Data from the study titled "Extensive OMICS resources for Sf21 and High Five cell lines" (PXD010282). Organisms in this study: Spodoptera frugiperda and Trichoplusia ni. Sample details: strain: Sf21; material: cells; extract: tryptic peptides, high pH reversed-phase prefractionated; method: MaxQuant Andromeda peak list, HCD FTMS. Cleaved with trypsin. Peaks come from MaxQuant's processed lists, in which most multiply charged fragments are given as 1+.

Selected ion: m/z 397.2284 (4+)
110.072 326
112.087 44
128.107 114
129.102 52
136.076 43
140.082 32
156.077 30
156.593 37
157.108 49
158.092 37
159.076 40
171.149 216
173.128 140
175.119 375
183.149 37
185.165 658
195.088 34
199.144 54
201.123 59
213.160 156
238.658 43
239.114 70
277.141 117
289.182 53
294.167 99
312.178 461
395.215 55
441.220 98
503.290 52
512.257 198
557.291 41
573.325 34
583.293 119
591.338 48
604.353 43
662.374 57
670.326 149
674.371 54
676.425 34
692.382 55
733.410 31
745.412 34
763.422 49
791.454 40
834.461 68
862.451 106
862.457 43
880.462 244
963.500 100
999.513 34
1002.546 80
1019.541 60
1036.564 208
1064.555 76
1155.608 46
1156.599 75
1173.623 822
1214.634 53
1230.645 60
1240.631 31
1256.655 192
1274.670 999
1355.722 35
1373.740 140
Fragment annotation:
175.119	y1
312.178	y2
156.593	y2(2+)
441.220	y3
512.257	y4
583.293	y5
670.326	y6
880.462	y8
1036.564	y9
1173.623	y10
1274.670	y11
1373.740	y12
213.160	b2
157.108	y1-H2O
158.092	y1-NH3
294.167	y2-H2O
862.451	y8-H2O
1019.541	y9-NH3
1155.608	y10-H2O
1156.599	y10-NH3
1256.655	y11-H2O
1355.722	y12-H2O
185.165	a2
159.076	internal-SA
171.149	internal-VV-CO
173.128	internal-VT-CO
199.144	internal-VV
201.123	internal-VT
239.114	internal-TH
395.215	internal-THR
110.072	Imm-H
112.087	Imm-R-NH3
Candidates, best first: {"LVVTHRPLSAAEHR": "confident"}
Modifications: none | Elemental formula: C69H116N24O19 | Calculated monoisotopic mass: 1584.8849 Da | Cleavages seen: 11 of 13 | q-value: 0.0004 | Neutral mass: 1584.884 Da | Order not shown by the fragments: L1-V2, P7-L8